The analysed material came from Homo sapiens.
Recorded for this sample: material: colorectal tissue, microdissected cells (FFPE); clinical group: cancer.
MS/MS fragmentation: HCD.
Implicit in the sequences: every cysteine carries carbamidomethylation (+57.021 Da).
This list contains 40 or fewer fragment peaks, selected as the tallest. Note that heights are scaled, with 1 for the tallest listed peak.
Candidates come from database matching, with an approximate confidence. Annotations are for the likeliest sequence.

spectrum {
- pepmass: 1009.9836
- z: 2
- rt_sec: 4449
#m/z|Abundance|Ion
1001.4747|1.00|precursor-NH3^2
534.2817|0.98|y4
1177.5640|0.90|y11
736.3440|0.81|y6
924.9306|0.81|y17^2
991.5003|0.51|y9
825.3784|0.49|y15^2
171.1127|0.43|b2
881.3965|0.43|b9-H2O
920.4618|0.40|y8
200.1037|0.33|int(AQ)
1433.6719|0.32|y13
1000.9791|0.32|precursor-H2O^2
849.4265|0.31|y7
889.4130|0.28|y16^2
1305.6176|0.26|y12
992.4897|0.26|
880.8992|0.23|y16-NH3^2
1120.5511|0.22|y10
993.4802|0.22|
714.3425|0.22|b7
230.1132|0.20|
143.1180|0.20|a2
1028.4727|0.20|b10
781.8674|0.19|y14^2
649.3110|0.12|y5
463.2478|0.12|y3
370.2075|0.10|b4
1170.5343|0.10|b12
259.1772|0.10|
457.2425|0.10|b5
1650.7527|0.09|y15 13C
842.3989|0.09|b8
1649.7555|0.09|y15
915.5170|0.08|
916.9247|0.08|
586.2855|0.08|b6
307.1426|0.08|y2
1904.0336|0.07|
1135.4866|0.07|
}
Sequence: AVAQSEQQGEAALSDARCK (high)
Mods: only the fixed ones; Monoisotopic mass: 2017.9487 Da; Precursor mass error: +1.9 ppm; Bonds covered: 16 of 18; Order not shown by the fragments: A1-V2, C18-K19